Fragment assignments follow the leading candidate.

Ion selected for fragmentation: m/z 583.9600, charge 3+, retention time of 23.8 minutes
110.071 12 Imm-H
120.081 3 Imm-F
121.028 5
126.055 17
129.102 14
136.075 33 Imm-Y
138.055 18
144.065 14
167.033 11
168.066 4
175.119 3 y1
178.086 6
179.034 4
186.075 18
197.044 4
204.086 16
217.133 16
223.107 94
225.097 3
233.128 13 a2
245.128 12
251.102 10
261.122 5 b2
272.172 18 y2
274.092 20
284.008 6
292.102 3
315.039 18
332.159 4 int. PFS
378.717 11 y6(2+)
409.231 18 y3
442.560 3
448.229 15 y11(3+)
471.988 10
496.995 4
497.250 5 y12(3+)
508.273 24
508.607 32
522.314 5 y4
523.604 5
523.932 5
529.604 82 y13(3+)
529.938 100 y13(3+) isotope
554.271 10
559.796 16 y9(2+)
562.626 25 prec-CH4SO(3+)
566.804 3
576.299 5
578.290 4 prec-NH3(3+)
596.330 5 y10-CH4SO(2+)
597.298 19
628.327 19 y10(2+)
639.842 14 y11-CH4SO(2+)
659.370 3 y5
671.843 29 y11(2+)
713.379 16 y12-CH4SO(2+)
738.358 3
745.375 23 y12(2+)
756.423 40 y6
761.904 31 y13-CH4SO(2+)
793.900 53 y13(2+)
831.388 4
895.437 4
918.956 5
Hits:
- YPFSHSM[Oxidation]KPHLHPR (confidence 0.99)
Modifications: oxidation on M7
Error: +0.7 ppm
Explained intensity: 57%
Protein: Lysozyme g-like protein 2 (LYG2, Q86SG7)
Location: 21-34

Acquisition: The material is from Homo sapiens. The fragments were produced by HCD.